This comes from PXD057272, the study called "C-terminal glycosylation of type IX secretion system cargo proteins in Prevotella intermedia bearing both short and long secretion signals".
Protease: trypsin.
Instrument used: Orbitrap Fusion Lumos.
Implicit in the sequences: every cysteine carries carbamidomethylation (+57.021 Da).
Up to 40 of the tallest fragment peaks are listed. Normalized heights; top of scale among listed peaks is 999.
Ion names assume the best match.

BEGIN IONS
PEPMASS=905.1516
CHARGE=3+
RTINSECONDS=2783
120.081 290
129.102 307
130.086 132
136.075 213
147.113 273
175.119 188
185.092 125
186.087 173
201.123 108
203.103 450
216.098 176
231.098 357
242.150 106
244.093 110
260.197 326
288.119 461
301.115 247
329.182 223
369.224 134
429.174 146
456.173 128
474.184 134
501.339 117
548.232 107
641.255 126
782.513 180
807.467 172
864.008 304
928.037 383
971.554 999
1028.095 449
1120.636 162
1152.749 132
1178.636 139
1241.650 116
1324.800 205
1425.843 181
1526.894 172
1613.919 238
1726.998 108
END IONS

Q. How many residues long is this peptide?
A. 27 residues.

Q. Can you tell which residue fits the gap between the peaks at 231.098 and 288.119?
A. The gap is 57.021, which matches glycine (G), residue mass 57.021.

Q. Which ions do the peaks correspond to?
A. y19++ at 971.554, b3 at 288.119, a2 at 203.103, y20++ at 1028.095, y18++ at 928.037, b2 at 231.098, y2 at 260.197, y1-H2O at 129.102, y16++ at 864.008, y1 at 147.113, DGQ internal at 301.115, y15 at 1613.919, QIS internal at 329.182, y12 at 1324.800, y13 at 1425.843, y7 at 782.513, SGA internal at 216.098, GQ internal at 186.087, y14 at 1526.894, y15++ at 807.467, y22++ at 1120.636, b5 at 474.184, y10 at 1152.749, y1-NH3 at 130.086, b5-H2O at 456.173, b7-H2O at 641.255, y4 at 501.339, GAD internal at 244.093, y16 at 1726.998, IS internal at 201.123, QI internal at 242.150

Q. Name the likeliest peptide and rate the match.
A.
1. TEGADGQISGALSTTGDTLRPALQIIK: near certain

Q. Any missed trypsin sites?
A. It has none.

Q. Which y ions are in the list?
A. y1, y2, y4, y7, y10, y12, y13, y14, y15, y16, y18, y19, y20 and y22.